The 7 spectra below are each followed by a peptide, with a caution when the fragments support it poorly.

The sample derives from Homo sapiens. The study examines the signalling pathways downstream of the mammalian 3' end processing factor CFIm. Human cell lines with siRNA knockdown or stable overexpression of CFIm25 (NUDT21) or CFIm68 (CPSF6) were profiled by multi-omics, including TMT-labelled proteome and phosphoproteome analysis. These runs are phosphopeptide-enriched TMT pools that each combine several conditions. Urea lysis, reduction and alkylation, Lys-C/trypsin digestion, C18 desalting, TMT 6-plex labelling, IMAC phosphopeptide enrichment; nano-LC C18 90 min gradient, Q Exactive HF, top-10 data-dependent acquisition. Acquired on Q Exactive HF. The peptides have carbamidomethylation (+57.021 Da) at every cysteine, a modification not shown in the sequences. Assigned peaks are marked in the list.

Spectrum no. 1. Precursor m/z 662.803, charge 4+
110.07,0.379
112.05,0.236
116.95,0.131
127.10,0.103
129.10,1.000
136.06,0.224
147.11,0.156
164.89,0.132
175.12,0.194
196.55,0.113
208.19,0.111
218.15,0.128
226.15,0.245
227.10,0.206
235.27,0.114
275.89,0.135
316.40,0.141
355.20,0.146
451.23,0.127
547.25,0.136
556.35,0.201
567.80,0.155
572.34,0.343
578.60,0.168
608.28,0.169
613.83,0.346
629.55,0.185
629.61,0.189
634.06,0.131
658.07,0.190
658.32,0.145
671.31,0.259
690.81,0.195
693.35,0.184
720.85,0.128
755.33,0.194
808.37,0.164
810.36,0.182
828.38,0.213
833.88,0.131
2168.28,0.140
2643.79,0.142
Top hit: not identified

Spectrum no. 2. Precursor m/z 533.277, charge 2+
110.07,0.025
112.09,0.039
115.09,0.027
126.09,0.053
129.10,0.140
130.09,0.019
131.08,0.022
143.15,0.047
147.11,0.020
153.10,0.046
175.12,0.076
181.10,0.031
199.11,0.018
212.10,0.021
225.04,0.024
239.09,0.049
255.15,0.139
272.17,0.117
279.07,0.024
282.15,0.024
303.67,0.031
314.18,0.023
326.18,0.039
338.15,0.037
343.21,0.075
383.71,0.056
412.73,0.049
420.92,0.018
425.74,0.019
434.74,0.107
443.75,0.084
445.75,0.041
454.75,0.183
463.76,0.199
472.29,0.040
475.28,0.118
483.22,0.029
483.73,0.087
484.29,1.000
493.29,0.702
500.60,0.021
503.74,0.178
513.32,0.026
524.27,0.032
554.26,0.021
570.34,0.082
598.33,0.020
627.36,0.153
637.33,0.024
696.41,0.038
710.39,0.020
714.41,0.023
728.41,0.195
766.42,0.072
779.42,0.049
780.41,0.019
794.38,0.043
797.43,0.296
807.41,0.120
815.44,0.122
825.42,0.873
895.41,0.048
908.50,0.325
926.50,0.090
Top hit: no peptide assigned

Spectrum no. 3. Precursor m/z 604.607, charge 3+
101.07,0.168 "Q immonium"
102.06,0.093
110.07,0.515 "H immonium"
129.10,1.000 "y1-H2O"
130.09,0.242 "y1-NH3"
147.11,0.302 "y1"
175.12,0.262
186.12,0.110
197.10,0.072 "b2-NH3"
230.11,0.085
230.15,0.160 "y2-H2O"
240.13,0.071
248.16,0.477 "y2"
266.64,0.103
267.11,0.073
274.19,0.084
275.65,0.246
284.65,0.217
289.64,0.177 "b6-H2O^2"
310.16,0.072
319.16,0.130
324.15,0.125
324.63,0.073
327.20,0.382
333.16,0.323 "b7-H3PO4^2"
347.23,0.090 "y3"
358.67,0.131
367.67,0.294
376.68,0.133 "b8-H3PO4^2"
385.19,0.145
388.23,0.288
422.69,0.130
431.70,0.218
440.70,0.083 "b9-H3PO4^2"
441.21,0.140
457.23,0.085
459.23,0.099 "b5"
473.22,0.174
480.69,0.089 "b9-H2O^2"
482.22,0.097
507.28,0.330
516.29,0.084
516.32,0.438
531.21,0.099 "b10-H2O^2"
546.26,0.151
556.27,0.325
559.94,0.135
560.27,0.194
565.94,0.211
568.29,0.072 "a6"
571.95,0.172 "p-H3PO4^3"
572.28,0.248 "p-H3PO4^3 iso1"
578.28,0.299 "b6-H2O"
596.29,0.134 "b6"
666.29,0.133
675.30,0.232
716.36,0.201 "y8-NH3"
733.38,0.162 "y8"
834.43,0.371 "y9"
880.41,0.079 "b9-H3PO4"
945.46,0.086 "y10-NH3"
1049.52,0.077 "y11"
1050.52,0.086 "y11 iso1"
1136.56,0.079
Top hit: GRASSHS(ph)SQTQGGGSVTK
How sure: 50%
Runners-up: GRAS(ph)SHSSQTQGGGSVTK, probability 25%; GRASS(ph)HSSQTQGGGSVTK, probability 20%
The site of the modification is ambiguous.
From protein: Prelamin-A/C (LMNA, P02545)

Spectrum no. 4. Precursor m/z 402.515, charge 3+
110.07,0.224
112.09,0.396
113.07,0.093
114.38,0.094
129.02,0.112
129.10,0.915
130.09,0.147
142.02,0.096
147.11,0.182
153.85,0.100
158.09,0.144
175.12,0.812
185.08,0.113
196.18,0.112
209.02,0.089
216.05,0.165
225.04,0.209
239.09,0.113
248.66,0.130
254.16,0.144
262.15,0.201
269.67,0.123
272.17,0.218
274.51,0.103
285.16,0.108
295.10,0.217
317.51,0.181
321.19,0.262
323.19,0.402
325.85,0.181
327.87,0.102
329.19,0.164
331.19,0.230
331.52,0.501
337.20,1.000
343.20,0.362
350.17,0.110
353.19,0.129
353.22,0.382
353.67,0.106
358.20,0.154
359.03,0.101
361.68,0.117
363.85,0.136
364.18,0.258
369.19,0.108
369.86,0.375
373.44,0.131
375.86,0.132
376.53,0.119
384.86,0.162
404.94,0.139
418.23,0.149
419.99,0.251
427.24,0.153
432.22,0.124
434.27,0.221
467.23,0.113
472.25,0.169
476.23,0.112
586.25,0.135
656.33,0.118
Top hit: no reliable match

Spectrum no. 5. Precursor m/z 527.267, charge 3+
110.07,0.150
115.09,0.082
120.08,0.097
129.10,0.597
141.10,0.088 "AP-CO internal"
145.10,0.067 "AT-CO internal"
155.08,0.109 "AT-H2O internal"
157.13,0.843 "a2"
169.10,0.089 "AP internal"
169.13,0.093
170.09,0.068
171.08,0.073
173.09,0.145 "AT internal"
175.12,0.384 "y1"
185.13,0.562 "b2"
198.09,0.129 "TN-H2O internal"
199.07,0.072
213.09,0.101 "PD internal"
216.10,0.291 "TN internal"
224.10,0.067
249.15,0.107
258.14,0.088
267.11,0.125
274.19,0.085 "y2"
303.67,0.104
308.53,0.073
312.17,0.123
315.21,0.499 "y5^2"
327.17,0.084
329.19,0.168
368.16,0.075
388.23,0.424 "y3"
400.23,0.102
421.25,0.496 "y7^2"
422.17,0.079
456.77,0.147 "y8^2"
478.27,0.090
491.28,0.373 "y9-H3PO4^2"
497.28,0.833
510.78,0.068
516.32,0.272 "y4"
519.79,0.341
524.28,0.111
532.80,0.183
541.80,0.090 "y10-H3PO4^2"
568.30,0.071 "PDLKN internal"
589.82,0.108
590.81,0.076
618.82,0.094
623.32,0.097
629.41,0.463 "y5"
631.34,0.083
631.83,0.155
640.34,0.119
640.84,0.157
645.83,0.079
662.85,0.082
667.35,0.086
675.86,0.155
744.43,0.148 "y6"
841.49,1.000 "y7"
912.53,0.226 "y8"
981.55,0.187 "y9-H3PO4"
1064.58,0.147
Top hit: LATNTS(ph)APDLKNVR
How sure: 95%
Explained intensity: 57%
Bond coverage: 9 of 13
From protein: Microtubule-associated protein 4 (MAP4, P27816)

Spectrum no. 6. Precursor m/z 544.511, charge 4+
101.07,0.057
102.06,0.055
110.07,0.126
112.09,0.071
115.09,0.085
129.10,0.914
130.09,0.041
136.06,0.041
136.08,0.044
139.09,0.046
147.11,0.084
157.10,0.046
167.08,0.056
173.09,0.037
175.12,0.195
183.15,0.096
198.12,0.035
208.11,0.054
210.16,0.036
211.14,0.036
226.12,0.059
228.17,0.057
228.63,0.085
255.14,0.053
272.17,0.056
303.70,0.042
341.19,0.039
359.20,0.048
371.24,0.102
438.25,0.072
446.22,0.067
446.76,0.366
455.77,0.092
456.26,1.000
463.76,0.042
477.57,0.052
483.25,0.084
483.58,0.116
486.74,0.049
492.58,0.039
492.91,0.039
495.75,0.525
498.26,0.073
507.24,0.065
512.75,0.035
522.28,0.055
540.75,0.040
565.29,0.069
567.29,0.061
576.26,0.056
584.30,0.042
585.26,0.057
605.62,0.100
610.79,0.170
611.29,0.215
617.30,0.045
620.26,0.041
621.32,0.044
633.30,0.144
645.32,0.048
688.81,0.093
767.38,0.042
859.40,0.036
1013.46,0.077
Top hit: unassigned

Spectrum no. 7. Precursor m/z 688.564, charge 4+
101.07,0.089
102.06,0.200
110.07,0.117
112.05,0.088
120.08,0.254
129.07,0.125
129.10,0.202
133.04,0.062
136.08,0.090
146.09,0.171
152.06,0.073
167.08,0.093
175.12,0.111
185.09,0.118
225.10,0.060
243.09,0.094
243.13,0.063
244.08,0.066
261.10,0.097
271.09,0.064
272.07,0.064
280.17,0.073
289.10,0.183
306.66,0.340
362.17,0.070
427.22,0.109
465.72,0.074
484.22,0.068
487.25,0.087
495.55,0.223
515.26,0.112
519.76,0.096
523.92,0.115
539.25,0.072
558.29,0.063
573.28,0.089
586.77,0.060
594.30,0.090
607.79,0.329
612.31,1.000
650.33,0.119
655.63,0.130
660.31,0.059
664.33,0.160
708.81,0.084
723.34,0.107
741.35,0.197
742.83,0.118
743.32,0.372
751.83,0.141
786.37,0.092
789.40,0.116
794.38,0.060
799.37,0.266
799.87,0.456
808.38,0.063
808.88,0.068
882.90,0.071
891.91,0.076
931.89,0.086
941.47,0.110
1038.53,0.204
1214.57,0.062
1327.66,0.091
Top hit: unknown